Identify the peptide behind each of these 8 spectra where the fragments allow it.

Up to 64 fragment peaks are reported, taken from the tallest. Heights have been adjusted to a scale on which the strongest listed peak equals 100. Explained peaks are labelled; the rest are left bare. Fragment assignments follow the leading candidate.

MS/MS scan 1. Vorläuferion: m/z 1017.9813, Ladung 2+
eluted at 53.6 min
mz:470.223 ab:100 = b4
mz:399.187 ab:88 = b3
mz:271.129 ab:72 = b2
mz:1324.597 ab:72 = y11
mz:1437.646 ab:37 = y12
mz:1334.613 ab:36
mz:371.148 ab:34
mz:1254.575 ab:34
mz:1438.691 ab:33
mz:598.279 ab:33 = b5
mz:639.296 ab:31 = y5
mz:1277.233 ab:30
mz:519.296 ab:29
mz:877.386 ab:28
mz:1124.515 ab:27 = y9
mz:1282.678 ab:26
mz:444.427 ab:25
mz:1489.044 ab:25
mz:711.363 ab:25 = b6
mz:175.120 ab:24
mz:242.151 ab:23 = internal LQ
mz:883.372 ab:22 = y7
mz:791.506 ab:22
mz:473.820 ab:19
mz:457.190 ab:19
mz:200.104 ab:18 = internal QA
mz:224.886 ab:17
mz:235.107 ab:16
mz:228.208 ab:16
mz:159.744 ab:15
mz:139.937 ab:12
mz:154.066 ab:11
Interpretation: [+27.9949]-ELQAQIAELQEDFESEK (strong, 90%)
Modifications: formylation on the N-terminus | Theoretical neutral mass: 2033.9429 Da | Error: +2.5 ppm

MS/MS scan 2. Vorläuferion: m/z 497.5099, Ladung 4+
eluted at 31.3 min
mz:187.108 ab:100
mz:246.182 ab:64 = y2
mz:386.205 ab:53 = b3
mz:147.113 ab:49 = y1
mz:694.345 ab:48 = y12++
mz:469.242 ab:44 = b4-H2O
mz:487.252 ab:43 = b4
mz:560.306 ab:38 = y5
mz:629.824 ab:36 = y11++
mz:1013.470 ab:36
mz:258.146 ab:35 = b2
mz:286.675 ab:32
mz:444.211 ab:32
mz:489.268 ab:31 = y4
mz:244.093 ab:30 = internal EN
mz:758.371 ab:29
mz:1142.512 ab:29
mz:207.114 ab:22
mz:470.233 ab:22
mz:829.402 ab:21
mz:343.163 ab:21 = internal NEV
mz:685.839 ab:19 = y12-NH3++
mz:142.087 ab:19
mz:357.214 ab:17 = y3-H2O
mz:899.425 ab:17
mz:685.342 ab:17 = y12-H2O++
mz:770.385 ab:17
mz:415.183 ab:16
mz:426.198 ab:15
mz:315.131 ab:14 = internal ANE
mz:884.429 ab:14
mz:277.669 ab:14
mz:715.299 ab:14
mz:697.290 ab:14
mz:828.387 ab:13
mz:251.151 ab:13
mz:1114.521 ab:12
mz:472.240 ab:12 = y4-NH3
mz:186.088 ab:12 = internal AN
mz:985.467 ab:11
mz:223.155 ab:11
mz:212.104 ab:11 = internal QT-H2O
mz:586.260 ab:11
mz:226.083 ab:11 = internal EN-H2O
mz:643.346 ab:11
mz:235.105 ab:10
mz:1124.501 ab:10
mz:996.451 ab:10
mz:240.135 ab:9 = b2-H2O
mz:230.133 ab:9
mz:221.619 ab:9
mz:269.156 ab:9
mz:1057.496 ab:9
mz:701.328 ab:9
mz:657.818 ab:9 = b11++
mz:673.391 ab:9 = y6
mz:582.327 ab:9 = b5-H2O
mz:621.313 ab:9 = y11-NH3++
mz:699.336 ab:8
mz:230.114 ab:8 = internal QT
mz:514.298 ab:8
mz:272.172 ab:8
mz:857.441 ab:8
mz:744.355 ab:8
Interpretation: AK[+58.0055]QTLENERGELANEVK (moderate, 70%)

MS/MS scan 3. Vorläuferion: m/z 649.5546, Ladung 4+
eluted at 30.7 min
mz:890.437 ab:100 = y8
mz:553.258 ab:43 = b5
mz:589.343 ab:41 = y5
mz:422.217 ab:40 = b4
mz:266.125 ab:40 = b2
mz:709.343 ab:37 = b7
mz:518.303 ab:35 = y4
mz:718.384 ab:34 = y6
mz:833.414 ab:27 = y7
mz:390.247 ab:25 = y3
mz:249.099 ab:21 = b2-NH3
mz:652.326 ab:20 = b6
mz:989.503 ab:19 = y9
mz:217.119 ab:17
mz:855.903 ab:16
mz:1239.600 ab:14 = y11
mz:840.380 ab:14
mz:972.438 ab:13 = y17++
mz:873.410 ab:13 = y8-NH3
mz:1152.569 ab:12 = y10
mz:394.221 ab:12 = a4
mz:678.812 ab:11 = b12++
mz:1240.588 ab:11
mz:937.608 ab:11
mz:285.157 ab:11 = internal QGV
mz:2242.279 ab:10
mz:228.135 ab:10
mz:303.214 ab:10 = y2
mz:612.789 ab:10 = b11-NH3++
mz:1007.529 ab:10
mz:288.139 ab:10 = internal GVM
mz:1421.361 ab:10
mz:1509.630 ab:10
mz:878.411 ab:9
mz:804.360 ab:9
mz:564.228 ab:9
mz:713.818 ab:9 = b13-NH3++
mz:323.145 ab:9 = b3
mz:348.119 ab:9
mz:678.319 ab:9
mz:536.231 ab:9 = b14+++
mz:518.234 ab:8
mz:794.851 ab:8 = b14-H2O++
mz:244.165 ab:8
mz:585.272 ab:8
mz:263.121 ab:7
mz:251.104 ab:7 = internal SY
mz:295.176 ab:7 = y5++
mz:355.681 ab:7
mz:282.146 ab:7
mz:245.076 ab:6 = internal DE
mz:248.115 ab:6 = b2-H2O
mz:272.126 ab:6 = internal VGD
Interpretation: HQGVMVGM[+15.9949]GQK[+72.0211]DSYVGDEAQSKR (moderate, 65%)

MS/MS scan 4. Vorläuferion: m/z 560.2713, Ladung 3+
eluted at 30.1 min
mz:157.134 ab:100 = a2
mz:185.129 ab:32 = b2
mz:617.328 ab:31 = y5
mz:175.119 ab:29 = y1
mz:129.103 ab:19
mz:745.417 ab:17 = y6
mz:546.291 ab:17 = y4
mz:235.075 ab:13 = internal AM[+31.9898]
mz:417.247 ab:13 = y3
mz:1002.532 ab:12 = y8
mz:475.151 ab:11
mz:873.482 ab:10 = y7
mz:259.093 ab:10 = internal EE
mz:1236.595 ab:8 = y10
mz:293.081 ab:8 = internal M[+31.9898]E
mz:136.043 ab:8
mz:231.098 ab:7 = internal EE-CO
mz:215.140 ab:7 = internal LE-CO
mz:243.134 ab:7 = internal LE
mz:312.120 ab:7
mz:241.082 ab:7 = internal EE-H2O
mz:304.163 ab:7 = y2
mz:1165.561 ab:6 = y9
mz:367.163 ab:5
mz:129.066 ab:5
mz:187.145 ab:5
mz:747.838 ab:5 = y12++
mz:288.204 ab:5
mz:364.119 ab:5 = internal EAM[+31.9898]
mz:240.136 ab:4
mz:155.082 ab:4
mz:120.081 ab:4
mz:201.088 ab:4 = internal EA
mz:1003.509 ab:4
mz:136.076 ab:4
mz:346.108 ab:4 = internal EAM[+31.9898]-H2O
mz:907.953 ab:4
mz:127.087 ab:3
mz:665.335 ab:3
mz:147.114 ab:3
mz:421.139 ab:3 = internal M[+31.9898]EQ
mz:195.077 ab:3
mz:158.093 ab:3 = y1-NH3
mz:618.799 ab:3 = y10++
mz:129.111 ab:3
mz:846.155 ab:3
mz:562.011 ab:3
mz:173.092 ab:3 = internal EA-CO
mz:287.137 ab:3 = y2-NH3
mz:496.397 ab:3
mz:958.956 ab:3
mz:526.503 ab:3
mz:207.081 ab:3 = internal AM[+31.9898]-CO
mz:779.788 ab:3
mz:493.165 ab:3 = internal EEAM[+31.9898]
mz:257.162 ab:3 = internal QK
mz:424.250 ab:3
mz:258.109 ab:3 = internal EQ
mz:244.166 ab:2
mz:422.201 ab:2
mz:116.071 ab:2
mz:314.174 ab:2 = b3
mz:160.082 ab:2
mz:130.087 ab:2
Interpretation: ALEEAM[+31.9898]EQKAELER (strong, 90%)
Modifications: dioxidation on M6 | Theoretical neutral mass: 1677.7880 Da | Error: +2.4 ppm

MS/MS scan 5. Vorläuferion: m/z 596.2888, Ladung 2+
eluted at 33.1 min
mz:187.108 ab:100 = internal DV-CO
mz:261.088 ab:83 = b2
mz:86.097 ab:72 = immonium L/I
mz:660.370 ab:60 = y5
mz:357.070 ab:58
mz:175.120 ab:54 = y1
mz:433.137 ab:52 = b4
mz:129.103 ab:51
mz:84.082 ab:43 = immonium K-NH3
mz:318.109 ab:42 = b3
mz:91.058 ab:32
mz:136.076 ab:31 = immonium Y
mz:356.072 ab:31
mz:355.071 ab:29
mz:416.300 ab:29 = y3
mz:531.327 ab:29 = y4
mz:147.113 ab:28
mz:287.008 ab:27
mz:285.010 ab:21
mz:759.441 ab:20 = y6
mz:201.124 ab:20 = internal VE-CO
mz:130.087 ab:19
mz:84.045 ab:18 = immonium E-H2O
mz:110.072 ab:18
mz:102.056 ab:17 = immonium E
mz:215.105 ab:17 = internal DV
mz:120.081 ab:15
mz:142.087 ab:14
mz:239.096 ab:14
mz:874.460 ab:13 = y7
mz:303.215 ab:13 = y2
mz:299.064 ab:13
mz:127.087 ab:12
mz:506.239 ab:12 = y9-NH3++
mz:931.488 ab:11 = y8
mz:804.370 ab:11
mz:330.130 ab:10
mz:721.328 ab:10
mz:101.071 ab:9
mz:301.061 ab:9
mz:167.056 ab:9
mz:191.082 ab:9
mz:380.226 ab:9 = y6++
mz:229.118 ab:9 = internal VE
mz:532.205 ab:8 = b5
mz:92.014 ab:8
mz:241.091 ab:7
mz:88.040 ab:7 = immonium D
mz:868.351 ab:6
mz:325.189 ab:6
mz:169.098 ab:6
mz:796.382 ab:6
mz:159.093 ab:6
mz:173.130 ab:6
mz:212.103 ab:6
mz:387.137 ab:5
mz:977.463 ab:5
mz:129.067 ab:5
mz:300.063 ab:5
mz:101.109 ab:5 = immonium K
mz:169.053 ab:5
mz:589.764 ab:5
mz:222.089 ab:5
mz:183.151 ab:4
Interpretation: YN[-17.0265]GDVEDIKR (moderate, 70%)

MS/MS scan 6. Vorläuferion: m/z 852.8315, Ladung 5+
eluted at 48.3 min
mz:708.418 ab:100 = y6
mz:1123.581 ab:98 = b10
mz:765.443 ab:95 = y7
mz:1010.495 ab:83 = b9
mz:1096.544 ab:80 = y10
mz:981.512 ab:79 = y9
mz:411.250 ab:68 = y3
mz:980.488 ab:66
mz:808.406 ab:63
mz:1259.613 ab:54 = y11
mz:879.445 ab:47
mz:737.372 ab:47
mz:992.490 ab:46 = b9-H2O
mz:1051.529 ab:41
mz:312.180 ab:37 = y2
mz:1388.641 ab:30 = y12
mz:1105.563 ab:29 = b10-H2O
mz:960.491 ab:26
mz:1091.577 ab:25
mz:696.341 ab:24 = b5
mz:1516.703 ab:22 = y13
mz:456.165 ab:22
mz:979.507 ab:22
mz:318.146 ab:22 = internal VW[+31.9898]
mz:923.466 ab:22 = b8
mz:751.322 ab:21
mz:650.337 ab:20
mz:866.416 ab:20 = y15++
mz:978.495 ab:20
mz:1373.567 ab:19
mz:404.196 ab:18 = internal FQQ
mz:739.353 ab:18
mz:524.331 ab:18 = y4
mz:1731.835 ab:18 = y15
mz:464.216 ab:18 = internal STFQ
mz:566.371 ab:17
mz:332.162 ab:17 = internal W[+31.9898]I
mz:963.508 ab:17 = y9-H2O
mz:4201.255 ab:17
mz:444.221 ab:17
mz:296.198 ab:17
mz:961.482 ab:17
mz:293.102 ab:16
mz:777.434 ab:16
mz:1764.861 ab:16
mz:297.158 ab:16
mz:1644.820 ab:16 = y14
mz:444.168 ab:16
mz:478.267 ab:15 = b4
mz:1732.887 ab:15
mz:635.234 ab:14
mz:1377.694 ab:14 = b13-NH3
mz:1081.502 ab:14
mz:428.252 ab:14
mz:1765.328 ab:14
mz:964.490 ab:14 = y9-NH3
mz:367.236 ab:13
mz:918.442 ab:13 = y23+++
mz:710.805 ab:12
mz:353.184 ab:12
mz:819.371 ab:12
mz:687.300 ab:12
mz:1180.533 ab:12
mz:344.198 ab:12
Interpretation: KYSVW[+31.9898]IGGSILASLSTFQQMWISKQEYDESGPSIVHR (strong, 85%)
Modifications: dioxidation on W5 | Theoretical neutral mass: 4259.0997 Da | Error: +5.0 ppm

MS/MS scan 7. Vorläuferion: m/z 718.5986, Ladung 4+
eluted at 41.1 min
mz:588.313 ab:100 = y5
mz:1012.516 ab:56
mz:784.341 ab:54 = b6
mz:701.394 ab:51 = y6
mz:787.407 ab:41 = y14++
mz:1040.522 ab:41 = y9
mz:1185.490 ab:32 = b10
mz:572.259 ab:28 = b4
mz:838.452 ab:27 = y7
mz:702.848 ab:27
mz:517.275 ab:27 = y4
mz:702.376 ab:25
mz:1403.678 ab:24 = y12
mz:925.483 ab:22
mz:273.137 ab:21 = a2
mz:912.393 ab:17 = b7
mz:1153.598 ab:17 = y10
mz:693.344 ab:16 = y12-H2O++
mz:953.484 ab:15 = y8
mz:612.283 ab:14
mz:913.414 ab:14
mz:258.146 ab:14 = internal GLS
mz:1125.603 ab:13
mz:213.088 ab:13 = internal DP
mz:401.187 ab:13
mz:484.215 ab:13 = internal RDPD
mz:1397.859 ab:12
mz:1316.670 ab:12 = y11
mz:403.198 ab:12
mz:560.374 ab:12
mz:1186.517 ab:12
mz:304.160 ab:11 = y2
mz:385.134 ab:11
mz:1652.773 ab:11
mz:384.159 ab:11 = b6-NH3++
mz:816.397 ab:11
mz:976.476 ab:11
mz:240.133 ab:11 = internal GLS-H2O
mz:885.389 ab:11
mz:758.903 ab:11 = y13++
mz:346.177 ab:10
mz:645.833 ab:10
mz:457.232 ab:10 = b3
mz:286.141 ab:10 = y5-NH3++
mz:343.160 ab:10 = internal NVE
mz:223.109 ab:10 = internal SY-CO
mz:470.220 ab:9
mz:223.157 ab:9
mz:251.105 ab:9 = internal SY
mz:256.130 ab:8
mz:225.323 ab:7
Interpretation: NWRDPDQTDGLGLSYLSS[+27.9949]HIANVER (weak, 40%) or NWRDPDQTDGLGLSYLS[+27.9949]SHIANVER (very weak, 30%) or NWRDPDQTDGLGLS[+27.9949]YLSSHIANVER (very weak, 15%)
The fragments leave the site open.

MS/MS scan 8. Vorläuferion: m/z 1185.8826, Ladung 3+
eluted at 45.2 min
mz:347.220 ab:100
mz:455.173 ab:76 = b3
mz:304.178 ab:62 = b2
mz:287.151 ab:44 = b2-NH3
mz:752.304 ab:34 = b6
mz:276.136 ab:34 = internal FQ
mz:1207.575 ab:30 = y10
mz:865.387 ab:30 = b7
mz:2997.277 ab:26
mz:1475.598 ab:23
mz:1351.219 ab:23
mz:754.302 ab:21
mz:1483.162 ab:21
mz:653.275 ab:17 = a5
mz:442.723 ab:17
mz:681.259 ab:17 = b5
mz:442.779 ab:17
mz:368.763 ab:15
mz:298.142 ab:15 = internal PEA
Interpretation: FRC[+47.9847]PEALFQPSFLGM[+15.9949]ESC[+71.0371]GIHETTFNSIMK (very weak, 30%)

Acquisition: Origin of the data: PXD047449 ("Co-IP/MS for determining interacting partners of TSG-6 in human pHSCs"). Source organism: Homo sapiens. Conditions of this sample: material: primary hepatic stellate cells; treatment: vehicle (PBS); time: 1 h; extract: anti-His tag co-immunoprecipitation. The sample was digested using trypsin. Spectra were acquired by HCD fragmentation; the instrument was Orbitrap Fusion.